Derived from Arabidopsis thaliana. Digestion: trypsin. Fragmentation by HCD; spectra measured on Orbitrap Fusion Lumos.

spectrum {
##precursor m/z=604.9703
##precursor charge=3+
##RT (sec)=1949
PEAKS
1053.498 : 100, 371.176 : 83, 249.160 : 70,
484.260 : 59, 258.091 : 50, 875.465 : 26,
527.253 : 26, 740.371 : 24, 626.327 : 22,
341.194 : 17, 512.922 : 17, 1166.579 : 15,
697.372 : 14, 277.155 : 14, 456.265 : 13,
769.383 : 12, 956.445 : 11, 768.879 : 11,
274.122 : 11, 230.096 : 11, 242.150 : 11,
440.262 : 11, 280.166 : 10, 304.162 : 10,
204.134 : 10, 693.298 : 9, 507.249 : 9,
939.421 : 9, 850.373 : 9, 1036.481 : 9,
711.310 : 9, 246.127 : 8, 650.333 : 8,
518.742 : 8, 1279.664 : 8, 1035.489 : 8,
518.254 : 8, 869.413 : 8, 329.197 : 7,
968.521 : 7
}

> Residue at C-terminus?
K = lysine.

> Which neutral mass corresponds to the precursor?
1811.889 Da [(m/z − 1.00728) × 3].

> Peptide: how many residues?
Length: 16 residues.

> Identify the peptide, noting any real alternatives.
LYPC[Carbamidomethyl]IIPSENGEVHGK
Confidence: near certain, 99%

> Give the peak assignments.
204.134 -> y2+ | 230.096 -> internal-PC[Carbamidomethyl]-CO | 246.127 -> internal-C[Carbamidomethyl]I-CO | 249.160 -> a2+ | 258.091 -> internal-PC[Carbamidomethyl] | 274.122 -> internal-C[Carbamidomethyl]I | 277.155 -> b2+ | 341.194 -> y3+ | 371.176 -> internal-PC[Carbamidomethyl]I | 440.262 -> y4+ | 484.260 -> internal-PC[Carbamidomethyl]II | 512.922 -> y14+++ | 518.742 -> y10-NH3++ | 527.253 -> y10++ | 626.327 -> y6+ | 740.371 -> y7+ | 768.879 -> y14++ | 769.383 -> y14++ isotope | 869.413 -> y8+ | 939.421 -> y9-NH3+ | 956.445 -> y9+ | 1035.489 -> y10-H2O+ | 1036.481 -> y10-NH3+ | 1053.498 -> y10+ | 1166.579 -> y11+ | 1279.664 -> y12+